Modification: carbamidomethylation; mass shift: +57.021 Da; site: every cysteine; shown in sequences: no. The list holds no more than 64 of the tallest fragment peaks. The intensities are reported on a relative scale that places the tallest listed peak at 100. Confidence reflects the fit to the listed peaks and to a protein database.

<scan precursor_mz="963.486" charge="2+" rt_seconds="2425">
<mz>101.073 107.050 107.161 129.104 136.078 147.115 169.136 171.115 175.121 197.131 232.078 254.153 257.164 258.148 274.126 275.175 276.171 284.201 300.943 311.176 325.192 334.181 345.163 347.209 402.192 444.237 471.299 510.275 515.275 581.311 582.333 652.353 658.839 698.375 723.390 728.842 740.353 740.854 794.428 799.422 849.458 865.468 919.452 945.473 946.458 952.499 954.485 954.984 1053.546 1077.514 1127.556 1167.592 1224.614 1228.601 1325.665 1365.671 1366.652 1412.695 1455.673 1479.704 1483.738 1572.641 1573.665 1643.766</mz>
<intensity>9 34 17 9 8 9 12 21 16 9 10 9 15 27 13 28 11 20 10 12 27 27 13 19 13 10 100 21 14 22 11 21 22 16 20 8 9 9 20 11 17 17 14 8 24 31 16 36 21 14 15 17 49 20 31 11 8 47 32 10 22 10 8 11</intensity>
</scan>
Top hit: YGIINHTYDSYQPVQK
Match confidence: confident
Runners-up: none close
Modified residues: none
Molecular formula: C88H128N22O27
Calculated mass: 1924.9319 Da
Matched intensity: 42%
Backbone bonds with an ion: 9 of 15
From protein: Large ribosomal subunit assembly factor BipA (typA, A0A1D2L7H3)
Position in protein: 466-481
Neutral mass: 1924.957 Da
Stretches of unproven order: Y1-I3, Y8-D9, S10-Q12, P13-V14
Peak annotations: 101.073: imm Q | 129.104: y1-H2O | 136.078: imm Y | 147.115: y1 | 257.164: y2-H2O | 258.148: y2-NH3 | 275.175: y2 | 284.201: internal-GII | 325.192: internal-QPV | 334.181: b3 | 471.299: y4 | 582.333: y5-NH3 | 698.375: b6 | 740.353: y12^2 | 740.854: y12^2 iso1 | 799.422: b7 | 849.458: y7 | 954.485: parent-H2O^2 | 954.984: parent-H2O^2 iso1 | 1077.514: b9 | 1127.556: y9 | 1228.601: y10 | 1365.671: y11 | 1455.673: b12 | 1479.704: y12

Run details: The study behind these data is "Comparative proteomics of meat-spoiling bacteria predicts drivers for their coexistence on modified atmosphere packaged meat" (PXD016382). The proteins had been digested by trypsin. Instrument: Q Exactive HF-X, HCD.